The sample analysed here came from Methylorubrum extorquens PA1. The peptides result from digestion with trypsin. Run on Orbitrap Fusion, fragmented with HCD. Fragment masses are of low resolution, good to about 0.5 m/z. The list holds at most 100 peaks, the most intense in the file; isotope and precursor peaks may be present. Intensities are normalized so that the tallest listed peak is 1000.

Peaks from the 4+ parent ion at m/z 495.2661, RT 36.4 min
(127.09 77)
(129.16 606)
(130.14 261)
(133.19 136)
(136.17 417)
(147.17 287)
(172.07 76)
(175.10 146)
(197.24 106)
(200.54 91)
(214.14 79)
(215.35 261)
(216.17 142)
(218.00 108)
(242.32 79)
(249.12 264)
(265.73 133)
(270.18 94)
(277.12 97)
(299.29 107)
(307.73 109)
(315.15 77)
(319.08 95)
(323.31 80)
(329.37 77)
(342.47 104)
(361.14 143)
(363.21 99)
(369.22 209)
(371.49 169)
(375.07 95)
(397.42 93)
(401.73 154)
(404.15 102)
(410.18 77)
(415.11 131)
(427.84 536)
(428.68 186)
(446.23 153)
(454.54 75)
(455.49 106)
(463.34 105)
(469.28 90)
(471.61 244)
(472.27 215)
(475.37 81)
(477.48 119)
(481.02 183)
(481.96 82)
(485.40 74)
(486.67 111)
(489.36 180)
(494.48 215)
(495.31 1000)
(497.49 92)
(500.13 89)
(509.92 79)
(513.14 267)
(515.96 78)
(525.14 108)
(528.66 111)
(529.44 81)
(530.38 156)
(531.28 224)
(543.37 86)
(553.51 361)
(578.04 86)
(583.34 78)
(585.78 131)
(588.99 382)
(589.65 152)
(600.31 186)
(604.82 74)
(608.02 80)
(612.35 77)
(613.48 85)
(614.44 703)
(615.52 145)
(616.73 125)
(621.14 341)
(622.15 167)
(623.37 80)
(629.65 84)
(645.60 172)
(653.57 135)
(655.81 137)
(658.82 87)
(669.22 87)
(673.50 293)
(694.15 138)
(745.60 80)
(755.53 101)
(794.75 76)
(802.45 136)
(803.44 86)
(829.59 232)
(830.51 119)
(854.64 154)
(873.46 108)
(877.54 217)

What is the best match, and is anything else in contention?
IREGGC(cam)EAYLSKPISVAK, confident

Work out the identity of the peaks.
147.17 y1 +K, 614.44 y6, 829.59 y8 +SK, 471.61 y9^2+ +L, 553.51 y10^2+ +Y, 588.99 y11^2+ +A, 653.57 y12^2+ +E, 270.18 b2 +IR, 673.50 b6, 802.45 b7 +E, 401.73 b7^2+, 873.46 b8 +A, 129.16 y1-H2O, 299.29 y3-H2O, 136.17 imm. Y, 615.52 y6 isotope, 803.44 b7 isotope, 830.51 y8 isotope

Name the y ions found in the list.
y1, y6, y8, y9, y10, y11 and y12.

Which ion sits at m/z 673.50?
m/z 673.50, ion b6, the first 6 residues (IREGGC), charge 1+.